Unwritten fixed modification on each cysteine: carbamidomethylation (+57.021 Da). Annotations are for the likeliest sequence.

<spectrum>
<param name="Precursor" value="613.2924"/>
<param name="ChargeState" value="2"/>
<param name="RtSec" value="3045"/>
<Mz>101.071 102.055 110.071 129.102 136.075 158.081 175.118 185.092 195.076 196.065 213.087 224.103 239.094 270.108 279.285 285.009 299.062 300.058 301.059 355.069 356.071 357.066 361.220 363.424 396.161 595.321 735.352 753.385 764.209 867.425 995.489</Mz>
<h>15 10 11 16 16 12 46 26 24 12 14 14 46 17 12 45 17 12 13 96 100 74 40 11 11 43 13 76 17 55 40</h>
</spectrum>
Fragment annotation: 175.118 y1 +R; 361.220 y3 +SV; 595.321 y5 +SF; 753.385 y7 +GT; 867.425 y8 +N; 995.489 y10 +GA; 213.087 b2-H2O; 270.108 b3-H2O; 102.055 a1
Call: ETGANGTSFSVR [99%]
Mods: none; Theoretical neutral mass: 1224.5735 Da; Mass error: -2.6 ppm; Share of listed intensity explained: 36%; Source protein: Peregrin (Brpf1, B2RRD7); Organism: Mus musculus

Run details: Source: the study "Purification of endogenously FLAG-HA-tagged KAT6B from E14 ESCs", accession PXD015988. The sample was prepared from Mus musculus. Experimental condition: strain: E14 embryonic stem cells; material: nuclear extract; genotype: endogenous N-terminal FLAG-HA-tagged Kat6b; treatment: FLAG affinity purification, bait KAT6B; extract: anti-FLAG pull-down eluate, in-gel trypsin digest. The sample was digested using trypsin. The measurements used Orbitrap Fusion Lumos as the mass spectrometer and HCD for fragmentation.